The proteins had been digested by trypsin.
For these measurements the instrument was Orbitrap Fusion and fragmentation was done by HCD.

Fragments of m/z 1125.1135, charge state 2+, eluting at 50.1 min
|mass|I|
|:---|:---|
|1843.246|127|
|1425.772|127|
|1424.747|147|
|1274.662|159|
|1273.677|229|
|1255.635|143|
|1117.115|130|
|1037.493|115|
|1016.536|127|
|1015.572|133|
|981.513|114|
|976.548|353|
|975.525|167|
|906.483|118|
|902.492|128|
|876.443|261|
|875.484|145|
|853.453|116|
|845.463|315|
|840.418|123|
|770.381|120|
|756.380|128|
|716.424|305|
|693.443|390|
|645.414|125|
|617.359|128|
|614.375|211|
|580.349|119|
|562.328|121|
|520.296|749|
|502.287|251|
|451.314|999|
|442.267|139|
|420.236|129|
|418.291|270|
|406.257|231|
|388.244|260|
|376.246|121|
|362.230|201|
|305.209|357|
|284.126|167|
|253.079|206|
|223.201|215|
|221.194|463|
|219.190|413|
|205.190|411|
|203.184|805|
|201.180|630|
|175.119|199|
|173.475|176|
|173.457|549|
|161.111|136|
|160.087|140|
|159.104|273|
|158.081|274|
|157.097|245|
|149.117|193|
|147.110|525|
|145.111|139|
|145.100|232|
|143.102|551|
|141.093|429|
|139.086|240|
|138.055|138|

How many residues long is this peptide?
It has 16 residues.

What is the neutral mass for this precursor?
From (m/z − 1.00728) × 2 we get 2248.212 Da.

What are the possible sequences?
(+304.21)-TNPVEGLSGNPADLEK(+304.21) (prob. 99%)

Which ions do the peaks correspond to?
tag ion: 305.209
b1: 406.257
y1: 451.314
b2-H2O: 502.287
b2: 520.296
b3: 617.359
y3: 693.443
b4: 716.424
b5: 845.463
b6: 902.492
y6: 976.548
b7: 1015.572
b10-H2O: 1255.635
b10: 1273.677
b12-NH3: 1424.747

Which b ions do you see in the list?
b1, b2, b3, b4, b5, b6, b7 and b10.

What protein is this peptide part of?
Calcium-transporting ATPase (ATP2B4, A0A8D1J944), residues 60 to 75; number of other genes with the same peptide: 7.

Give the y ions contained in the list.
y1, y3 and y6.

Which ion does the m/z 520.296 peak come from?
At m/z 520.296 the ion is b2, which denotes the first 2 residues (TN), charge 1+.